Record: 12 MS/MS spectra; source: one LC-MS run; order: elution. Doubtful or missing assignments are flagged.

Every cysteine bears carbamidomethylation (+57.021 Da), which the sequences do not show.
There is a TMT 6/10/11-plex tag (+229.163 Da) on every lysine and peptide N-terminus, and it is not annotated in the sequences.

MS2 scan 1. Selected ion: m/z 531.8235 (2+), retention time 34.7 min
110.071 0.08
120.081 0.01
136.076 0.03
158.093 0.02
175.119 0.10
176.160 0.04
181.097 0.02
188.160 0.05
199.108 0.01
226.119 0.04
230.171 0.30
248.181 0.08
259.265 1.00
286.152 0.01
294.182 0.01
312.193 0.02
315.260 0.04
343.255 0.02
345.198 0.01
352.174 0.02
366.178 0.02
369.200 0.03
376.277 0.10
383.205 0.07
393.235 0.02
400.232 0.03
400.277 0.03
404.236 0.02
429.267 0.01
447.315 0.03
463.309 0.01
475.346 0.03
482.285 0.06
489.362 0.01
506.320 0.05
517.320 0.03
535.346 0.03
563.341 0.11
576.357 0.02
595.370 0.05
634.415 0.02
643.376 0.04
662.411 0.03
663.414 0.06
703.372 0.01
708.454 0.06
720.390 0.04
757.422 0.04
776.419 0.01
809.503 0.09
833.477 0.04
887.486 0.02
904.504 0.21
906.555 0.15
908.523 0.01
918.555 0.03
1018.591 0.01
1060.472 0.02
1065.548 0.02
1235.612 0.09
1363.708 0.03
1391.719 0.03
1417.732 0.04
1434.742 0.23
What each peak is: 175.12: y1 +R, 400.23: y3 +PQ, 343.26: b1 +I, 400.28: b2 +G, 563.34: b3 +Y, 662.41: b4 +V, 158.09: y1-NH3, 286.15: y2-NH3, 383.21: y3-NH3, 315.26: a1, 535.35: a3, 634.42: a4, 136.08: imm Y, 230.17: tag ion, 663.41: b4 13C
ID: IGYVPQR at M+1
Confidence: 70%
Alternative assignments: another sequence or form, probability 30%

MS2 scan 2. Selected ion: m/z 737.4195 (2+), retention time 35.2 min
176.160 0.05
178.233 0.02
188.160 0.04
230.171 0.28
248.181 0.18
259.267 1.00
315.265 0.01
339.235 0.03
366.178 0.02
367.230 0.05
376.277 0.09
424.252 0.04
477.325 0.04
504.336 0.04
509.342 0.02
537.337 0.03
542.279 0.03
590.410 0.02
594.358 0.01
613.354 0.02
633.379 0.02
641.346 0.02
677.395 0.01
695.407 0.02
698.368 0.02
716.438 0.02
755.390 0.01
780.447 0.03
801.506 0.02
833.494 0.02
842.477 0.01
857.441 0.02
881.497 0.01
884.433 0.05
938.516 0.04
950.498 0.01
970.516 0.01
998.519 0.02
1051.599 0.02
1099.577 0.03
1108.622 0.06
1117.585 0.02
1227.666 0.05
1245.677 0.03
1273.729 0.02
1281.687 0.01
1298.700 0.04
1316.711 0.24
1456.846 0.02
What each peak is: 376.28: y1 +K, 477.33: y2 +T, 590.41: y3 +I, 833.49: y6 +GGE, 542.28: b4, 641.35: b5 +V, 698.37: b6 +G, 755.39: b7 +G, 884.43: b8 +E, 613.35: a5, 230.17: tag ion
ID: AN[Ammonia-loss]GSVGGEITK
Confidence: 35%
Alternative assignments: another sequence or form, probability 65%

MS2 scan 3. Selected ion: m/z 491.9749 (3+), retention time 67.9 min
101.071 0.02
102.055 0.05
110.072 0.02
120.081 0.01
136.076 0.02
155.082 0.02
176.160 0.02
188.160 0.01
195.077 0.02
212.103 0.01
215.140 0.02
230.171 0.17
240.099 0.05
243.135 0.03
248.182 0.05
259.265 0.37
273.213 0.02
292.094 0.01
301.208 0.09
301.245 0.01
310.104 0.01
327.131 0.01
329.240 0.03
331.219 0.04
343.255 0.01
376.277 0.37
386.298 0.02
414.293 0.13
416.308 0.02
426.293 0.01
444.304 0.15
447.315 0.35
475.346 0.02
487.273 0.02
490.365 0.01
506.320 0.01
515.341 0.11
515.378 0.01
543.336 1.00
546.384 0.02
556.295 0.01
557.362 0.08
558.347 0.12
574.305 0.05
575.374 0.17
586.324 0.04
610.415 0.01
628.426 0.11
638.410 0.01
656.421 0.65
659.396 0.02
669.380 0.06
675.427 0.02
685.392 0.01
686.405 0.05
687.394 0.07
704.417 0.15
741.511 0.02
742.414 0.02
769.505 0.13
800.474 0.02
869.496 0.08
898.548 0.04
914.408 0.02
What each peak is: 376.28: y1 +K, 447.32: y2 +A, 575.37: y3 +Q, 704.42: y4 +E, 301.21: b1 +A, 414.29: b2 +L, 543.34: b3 +E, 656.42: b4 +I, 769.51: b5 +I, 898.55: b6 +E, 557.36: y3-H2O, 558.35: y3-NH3, 686.41: y4-H2O, 687.39: y4-NH3, 800.47: y5-NH3, 638.41: b4-H2O, 273.21: a1, 386.30: a2, 515.34: a3, 628.43: a4, 741.51: a5, 215.14: internal-LE-CO, 243.14: internal-LE, 101.07: imm Q, 102.06: imm E, 230.17: tag ion
ID: ALEIIEQAK at M+1
Confidence: 99%

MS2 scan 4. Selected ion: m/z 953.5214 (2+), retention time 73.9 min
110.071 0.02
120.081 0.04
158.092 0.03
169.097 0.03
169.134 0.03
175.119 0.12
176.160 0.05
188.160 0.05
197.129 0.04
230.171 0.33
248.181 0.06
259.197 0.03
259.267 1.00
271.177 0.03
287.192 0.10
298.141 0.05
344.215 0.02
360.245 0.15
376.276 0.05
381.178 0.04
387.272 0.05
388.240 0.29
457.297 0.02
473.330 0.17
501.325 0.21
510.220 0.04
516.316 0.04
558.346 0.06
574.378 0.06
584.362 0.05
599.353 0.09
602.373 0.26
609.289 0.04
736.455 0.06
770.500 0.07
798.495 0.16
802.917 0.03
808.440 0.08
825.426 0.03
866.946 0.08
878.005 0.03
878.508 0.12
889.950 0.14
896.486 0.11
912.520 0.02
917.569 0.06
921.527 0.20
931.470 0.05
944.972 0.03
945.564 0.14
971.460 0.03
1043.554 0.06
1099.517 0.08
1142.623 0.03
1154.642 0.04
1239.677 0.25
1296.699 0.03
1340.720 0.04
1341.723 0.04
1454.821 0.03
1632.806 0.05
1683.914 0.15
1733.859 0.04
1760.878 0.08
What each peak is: 175.12: y1 +R, 387.27: y3 +VL, 516.32: y4 +E, 287.19: b1 +G, 388.24: b2 +T, 501.33: b3 +I, 602.37: b4 +T, 798.50: b6 +PV, 945.56: b7 +F, 158.09: y1-NH3, 271.18: y2-NH3, 599.35: y5-CH4SO, 896.49: y8-CH4SO, 1043.55: y9-CH4SO, 1142.62: y10-CH4SO, 1239.68: y11-CH4SO, 1340.72: y12-CH4SO, 584.36: b4-H2O, 259.20: a1, 360.25: a2, 473.33: a3, 574.38: a4, 770.50: a6, 917.57: a7, 298.14: internal-PAE, 120.08: imm F, 230.17: tag ion, 1341.72: y12-CH4SO 13C
ID: GTITPVFPAEM[Oxidation]EVLR at M+1
Confidence: 99%

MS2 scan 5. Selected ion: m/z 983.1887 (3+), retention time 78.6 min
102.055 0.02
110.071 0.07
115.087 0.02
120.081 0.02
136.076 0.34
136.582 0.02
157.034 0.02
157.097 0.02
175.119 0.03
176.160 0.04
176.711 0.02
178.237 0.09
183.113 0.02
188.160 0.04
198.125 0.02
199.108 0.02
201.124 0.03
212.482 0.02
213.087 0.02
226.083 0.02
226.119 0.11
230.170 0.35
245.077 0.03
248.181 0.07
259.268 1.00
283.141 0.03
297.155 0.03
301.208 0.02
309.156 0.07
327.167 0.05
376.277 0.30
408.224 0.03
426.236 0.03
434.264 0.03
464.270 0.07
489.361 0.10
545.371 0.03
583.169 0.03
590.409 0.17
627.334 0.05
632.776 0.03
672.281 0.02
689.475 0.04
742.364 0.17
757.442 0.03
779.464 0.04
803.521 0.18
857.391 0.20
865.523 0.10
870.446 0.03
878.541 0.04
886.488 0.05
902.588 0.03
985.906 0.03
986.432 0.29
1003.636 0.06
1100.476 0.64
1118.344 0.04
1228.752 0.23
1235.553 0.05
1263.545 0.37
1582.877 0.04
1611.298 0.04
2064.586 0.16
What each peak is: 376.28: y1 +K, 489.36: y2 +I, 590.41: y3 +T, 689.48: y4 +V, 803.52: y5 +N, 902.59: y6 +V, 1003.64: y7 +T, 1228.75: y9 +PQ, 301.21: b1 +A, 464.27: b2 +Y, 627.33: b3 +Y, 742.36: b4 +D, 857.39: b5 +D, 986.43: b6 +E, 1100.48: b7 +N, 1263.55: b8 +Y, 157.10: internal-GV, 183.11: internal-VT-H2O, 198.13: internal-PQ-CO, 201.12: internal-VT, 226.12: internal-PQ, 245.08: internal-DE, 309.16: internal-PQT-H2O, 327.17: internal-PQT, 426.24: internal-VPQT, 102.06: imm E, 136.08: imm Y, 230.17: tag ion
ID: AYYDDENYVVTGVPQTVNVTIK at M+1
Confidence: 99%

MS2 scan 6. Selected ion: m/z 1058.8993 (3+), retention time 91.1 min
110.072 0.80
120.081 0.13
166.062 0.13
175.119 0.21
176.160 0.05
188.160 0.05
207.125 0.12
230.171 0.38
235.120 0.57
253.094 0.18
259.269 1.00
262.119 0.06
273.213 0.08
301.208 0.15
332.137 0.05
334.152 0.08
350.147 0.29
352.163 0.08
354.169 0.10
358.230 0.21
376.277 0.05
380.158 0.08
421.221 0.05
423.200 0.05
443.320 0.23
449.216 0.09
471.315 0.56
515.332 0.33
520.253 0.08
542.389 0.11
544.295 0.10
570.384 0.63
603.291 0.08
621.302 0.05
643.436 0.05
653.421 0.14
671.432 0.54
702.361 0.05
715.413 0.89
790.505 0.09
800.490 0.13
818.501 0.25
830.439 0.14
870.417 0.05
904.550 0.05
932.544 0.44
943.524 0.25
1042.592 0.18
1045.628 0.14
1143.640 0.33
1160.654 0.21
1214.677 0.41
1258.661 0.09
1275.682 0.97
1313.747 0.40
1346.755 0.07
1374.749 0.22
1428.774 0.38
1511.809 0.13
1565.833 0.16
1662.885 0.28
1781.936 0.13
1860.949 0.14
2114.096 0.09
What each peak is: 175.12: y1 +R, 515.33: y5, 715.41: y7 +AE, 830.44: y8 +D, 943.52: y9 +L, 1042.59: y10 +V, 1143.64: y11 +T, 1214.68: y12 +A, 1313.75: y13 +V, 1428.77: y14 +D, 1565.83: y15 +H, 1662.89: y16 +P, 301.21: b1 +A, 358.23: b2 +G, 471.32: b3 +L, 570.38: b4 +V, 671.43: b5 +T, 818.50: b6 +F, 932.54: b7 +N, 1045.63: b8 +L, 1160.65: b9 +D, 1275.68: b10 +D, 1374.75: b11 +V, 1511.81: b12 +H, 1860.95: b15 +PHD, 1781.94: y17-H2O, 653.42: b5-H2O, 800.49: b6-H2O, 1258.66: b10-NH3, 2114.10: b18-H2O, 273.21: a1, 443.32: a3, 542.39: a4, 643.44: a5, 790.51: a6, 904.55: a7, 1346.76: a11, 207.13: internal-HP-CO, 235.12: internal-HP, 253.09: internal-HD, 262.12: internal-FN, 350.15: internal-PHD, 352.16: internal-DVH, 423.20: internal-HDVA, 449.22: internal-DVHP, 520.25: internal-PHDVA, 621.30: internal-PHDVAT, 110.07: imm H, 120.08: imm F, 230.17: tag ion
ID: AGLVTFNLDDVHPHDVATVLDAEGIAVR at M+1
Confidence: 99%

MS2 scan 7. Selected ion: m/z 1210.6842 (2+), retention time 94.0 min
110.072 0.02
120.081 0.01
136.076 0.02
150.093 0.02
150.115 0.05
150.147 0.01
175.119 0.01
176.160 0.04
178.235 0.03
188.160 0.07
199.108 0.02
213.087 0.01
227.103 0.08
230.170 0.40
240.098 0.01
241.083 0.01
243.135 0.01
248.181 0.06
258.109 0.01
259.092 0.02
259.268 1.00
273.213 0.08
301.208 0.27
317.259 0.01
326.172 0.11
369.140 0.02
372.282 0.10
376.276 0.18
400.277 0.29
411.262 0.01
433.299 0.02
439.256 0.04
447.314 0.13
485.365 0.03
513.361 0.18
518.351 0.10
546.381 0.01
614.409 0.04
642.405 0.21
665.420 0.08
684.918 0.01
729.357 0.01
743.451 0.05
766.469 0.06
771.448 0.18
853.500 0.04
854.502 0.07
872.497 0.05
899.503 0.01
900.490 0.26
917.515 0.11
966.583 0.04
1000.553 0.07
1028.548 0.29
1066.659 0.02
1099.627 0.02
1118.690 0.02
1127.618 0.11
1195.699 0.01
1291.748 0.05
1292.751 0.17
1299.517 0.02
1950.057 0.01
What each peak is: 376.28: y1 +K, 447.31: y2 +A, 518.35: y3 +A, 665.42: y4 +F, 766.47: y5 +T, 853.50: y6 +S, 966.58: y7 +L, 1291.75: y10 +PEV, 301.21: b1 +A, 400.28: b2 +V, 513.36: b3 +L, 642.41: b4 +E, 771.45: b5 +E, 900.49: b6 +E, 1028.55: b7 +Q, 1127.62: b8 +V, 273.21: a1, 372.28: a2, 485.37: a3, 614.41: a4, 743.45: a5, 872.50: a6, 1000.55: a7, 1099.63: a8, 199.11: internal-PE-CO, 227.10: internal-PE, 240.10: internal-EQ-H2O, 241.08: internal-EE-H2O, 243.14: internal-LE, 258.11: internal-EQ, 259.09: internal-EE, 326.17: internal-VPE, 439.26: internal-PEVL, 120.08: imm F, 230.17: tag ion, 854.50: y6 13C, 1292.75: y10 13C
ID: AVLEEEQVPEVLSTFAAK at M+2
Confidence: 99%

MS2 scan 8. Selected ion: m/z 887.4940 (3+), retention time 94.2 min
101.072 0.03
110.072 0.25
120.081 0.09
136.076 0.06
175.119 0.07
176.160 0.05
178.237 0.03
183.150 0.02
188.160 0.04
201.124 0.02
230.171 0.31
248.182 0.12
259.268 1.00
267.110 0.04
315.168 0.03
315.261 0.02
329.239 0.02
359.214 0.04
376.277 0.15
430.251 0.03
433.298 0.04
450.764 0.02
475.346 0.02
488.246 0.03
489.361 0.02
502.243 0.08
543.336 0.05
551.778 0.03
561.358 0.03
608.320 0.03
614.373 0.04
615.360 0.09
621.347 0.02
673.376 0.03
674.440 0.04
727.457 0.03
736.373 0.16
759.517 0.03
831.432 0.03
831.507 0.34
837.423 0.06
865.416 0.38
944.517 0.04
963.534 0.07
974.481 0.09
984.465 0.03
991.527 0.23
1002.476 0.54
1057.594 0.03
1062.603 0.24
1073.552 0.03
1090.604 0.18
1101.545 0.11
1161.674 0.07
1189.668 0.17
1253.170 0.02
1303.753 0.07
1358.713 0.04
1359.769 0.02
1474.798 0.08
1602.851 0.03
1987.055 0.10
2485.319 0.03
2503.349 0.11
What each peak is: 175.12: y1 +R, 615.36: y6, 831.43: y8 +TD, 944.52: y9 +L, 1057.59: y10 +L, 831.51: b3 +KED, 991.53: b4 +C, 1090.60: b5 +V, 1189.67: b6 +V, 1359.77: b8 +IG, 1474.80: b9 +D, 1602.85: b10 +Q, 2485.32: b19, 963.53: a4, 1062.60: a5, 1161.67: a6, 101.07: imm Q, 230.17: tag ion
ID: KEDCVVIGDQLLTDVLGGNR at M+1
Confidence: 98%

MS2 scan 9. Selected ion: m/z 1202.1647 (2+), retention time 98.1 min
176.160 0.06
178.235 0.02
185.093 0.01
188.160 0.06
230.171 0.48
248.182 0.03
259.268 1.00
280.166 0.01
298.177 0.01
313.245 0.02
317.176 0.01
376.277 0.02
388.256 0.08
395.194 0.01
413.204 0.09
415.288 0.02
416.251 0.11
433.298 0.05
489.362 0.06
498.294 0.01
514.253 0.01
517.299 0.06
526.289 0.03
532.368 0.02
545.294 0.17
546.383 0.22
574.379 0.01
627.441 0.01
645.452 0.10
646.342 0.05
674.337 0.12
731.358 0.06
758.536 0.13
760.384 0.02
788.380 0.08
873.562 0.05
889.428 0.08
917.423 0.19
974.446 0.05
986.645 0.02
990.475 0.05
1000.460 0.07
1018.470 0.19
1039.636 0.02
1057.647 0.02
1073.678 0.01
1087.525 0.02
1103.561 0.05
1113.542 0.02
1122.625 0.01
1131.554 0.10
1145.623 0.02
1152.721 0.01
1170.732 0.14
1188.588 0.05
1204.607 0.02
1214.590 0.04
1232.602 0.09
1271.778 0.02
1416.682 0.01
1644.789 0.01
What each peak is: 489.36: y2 +KI, 546.38: y3 +G, 645.45: y4 +V, 758.54: y5 +L, 873.56: y6 +D, 986.65: y7 +L, 1073.68: y8 +S, 1170.73: y9 +P, 1271.78: y10 +T, 416.25: b1 +W, 545.29: b2 +E, 674.34: b3 +E, 731.36: b4 +G, 788.38: b5 +G, 917.42: b6 +E, 1018.47: b7 +T, 1131.55: b8 +L, 1232.60: b9 +T, 1416.68: b11 +PS, 1644.79: b13 +LD, 627.44: y4-H2O, 1152.72: y9-H2O, 1000.46: b7-H2O, 1113.54: b8-H2O, 1214.59: b9-H2O, 388.26: a1, 517.30: a2, 646.34: a3, 760.38: a5, 889.43: a6, 990.48: a7, 1103.56: a8, 1204.61: a9, 185.09: internal-PS, 280.17: internal-PSL-H2O, 298.18: internal-PSL, 413.20: internal-PSLD, 415.29: internal-GK, 526.29: internal-PSLDL, 230.17: tag ion
ID: WEEGGETLTPSLDLVGKI at M+1
Confidence: 99%

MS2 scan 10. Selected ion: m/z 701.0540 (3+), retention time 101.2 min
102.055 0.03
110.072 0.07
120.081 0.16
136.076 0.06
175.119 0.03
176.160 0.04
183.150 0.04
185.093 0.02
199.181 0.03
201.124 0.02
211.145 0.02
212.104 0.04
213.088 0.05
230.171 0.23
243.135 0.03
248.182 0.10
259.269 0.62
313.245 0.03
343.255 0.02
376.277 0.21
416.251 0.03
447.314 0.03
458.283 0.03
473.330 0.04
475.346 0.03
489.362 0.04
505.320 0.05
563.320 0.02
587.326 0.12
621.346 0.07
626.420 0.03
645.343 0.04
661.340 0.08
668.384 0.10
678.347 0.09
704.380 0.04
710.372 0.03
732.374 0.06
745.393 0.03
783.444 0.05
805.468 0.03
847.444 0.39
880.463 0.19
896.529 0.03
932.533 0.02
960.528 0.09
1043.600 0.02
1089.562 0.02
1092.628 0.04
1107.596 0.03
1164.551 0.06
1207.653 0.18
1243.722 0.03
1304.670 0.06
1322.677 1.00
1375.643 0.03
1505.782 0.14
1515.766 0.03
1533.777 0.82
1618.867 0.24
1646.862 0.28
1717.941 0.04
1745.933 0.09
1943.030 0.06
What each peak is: 376.28: y1 +K, 505.32: y2 +E, 668.38: y3 +Y, 880.46: y5 +PD, 343.26: b1 +L, 587.33: b3 +ED, 847.44: b5 +LM[Oxidation], 960.53: b6 +I, 1107.60: b7 +F, 783.44: b5-CH4SO, 896.53: b6-CH4SO, 1043.60: b7-CH4SO, 932.53: a6, 102.06: imm E, 120.08: imm F, 136.08: imm Y, 230.17: tag ion
ID: LEDLM[Oxidation]IFLPDYEK at M+1
Confidence: 98%

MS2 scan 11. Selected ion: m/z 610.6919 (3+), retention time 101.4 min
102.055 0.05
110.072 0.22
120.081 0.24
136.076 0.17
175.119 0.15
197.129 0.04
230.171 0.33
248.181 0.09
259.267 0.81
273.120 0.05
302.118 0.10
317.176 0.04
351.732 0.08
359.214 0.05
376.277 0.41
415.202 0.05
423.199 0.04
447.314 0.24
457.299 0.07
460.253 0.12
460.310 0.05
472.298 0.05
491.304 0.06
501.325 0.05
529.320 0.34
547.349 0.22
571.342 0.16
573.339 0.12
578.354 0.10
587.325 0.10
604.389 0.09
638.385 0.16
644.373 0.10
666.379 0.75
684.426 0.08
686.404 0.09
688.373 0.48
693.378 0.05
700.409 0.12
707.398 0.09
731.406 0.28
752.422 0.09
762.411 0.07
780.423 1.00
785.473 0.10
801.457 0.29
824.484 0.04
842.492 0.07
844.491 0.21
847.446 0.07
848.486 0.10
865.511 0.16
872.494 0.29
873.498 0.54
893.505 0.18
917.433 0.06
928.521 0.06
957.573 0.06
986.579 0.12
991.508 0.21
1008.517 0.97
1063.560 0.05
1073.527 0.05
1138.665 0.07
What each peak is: 175.12: y1 +R, 460.25: y4 +GID, 644.37: y6 +AI, 731.41: y7 +S, 844.49: y8 +I, 957.57: y9 +I, 359.21: b1 +E, 472.30: b2 +L, 688.37: b4 +TD, 801.46: b5 +L, 872.49: b6 +A, 273.12: y2-NH3, 102.06: imm E, 230.17: tag ion, 873.50: b6 13C
ID: ELTDLAIISAIGIDR at M+1
Confidence: 99%

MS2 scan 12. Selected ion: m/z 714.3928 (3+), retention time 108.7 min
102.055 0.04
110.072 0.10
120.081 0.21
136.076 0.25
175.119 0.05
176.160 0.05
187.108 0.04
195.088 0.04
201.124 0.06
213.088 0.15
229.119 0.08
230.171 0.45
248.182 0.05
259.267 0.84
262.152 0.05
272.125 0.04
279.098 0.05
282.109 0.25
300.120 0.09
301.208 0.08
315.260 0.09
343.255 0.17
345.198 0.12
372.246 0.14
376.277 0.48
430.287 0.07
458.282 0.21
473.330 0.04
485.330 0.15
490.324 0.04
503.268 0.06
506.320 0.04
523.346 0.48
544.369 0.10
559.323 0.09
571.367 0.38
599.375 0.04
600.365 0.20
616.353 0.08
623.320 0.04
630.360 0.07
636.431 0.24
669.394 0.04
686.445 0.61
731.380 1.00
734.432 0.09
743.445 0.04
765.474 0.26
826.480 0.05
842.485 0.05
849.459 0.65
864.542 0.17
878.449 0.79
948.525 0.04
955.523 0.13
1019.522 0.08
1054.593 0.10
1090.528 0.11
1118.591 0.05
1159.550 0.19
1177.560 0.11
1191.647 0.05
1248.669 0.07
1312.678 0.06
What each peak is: 376.28: y1 +K, 523.35: y2 +F, 636.43: y3 +L, 765.47: y4 +E, 864.54: y5 +V, 503.27: b3 +GES, 616.35: b4 +L, 731.38: b5 +D, 878.45: b6 +F, 1090.53: b8 +PD, 1177.56: b9 +S, 506.32: y2-NH3, 1159.55: b9-H2O, 282.11: internal-PDS-H2O, 300.12: internal-PDS, 102.06: imm E, 120.08: imm F, 230.17: tag ion
ID: GESLDFPDSVVELFK at M+1
Confidence: 99%

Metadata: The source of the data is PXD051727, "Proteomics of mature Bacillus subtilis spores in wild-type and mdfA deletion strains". Organism of origin: Bacillus subtilis PY79. The sample: strain: PY79; material: mature spores; extract: high pH reversed-phase peptide fraction; fraction: 4. Peptides were generated by digestion with trypsin. The mass spectrometer was Orbitrap Fusion.